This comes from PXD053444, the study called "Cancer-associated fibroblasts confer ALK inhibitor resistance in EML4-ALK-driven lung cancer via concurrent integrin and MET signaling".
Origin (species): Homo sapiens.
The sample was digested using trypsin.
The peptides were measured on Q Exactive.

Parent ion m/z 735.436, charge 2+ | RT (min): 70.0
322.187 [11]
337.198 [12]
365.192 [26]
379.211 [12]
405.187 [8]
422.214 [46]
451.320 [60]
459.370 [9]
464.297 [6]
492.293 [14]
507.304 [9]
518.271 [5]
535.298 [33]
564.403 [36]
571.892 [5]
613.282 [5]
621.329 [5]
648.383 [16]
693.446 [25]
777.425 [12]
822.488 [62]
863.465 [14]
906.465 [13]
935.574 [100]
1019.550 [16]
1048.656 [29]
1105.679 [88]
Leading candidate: [TMTpro]-ETLEELK[TMTpro]
ID confidence: 50%
Other possibilities: [TMTpro]-ETIEELK[TMTpro] [50%]
Mass alone cannot separate the I and L versions.
Annotated peaks, taking the likeliest candidate:
y1: 451.320
a2: 507.304
b2: 535.298
y2: 564.403
b3: 648.383
y3: 693.446
b4: 777.425
y4: 822.488
b5: 906.465
y5: 935.574
b6: 1019.550